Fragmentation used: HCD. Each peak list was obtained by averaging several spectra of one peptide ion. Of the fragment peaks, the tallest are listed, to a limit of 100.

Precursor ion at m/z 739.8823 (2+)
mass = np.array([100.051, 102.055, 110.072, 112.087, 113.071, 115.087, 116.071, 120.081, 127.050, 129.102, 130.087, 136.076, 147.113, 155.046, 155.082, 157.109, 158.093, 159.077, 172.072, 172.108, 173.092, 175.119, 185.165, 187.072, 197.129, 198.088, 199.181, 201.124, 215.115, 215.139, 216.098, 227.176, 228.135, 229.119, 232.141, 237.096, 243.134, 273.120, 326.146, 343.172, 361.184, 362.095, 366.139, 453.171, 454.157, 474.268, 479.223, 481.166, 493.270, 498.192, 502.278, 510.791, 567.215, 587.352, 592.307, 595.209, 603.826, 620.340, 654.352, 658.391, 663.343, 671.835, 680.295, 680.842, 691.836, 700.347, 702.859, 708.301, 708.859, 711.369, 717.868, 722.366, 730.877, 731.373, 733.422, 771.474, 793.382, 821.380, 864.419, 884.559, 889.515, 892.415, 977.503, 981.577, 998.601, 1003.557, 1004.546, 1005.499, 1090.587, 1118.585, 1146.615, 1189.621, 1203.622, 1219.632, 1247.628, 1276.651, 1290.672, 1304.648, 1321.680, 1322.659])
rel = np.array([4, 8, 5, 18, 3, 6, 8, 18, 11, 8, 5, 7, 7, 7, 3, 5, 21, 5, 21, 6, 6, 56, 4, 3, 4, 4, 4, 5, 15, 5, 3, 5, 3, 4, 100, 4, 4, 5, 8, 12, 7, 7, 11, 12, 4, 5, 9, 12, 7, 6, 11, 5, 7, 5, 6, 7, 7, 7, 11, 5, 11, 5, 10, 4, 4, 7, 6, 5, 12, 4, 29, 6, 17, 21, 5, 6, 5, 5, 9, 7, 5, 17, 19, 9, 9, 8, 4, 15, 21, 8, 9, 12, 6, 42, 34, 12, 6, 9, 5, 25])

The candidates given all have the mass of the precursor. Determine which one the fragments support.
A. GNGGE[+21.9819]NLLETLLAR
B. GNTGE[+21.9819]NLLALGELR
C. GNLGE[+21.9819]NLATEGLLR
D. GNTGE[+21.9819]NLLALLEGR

Option D. Per candidate, the matched b and y ions number 5 for A, 19 for B, 7 for C and 22 for D.

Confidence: 0.99
Annotation: 102.055 (imm E); 112.087 (imm R-NH3); 155.046 (b2-NH3); 157.109 (y1-H2O); 158.093 (y1-NH3); 159.077 (internal TG); 172.072 (b2); 175.119 (y1); 187.072 (internal EG); 198.088 (internal NT-H2O); 199.181 (internal LL-CO); 215.115 (y2-NH3); 215.139 (internal LE-CO); 216.098 (internal NT); 227.176 (internal LL); 228.135 (internal NL); 232.141 (y2); 243.134 (internal LE); 273.120 (b3); 343.172 (y3-H2O); 361.184 (y3); 453.171 (a5); 474.268 (y4); 481.166 (b5); 567.215 (a6); 587.352 (y5); 595.209 (b6); 603.826 (y11^2); 654.352 (y12^2); 658.391 (y6); 702.859 (y13-NH3^2); 711.369 (y13^2); 730.877 (p-H2O^2); 731.373 (p-NH3^2); 771.474 (y7); 793.382 (a8); 821.380 (b8); 864.419 (a9); 884.559 (y8); 892.415 (b9); 977.503 (a10); 981.577 (y9-NH3); 998.601 (y9); 1005.499 (b10); 1090.587 (a11); 1118.585 (b11); 1189.621 (y11-NH3); 1219.632 (a12); 1247.628 (b12); 1276.651 (a13); 1290.672 (y12-NH3); 1304.648 (b13)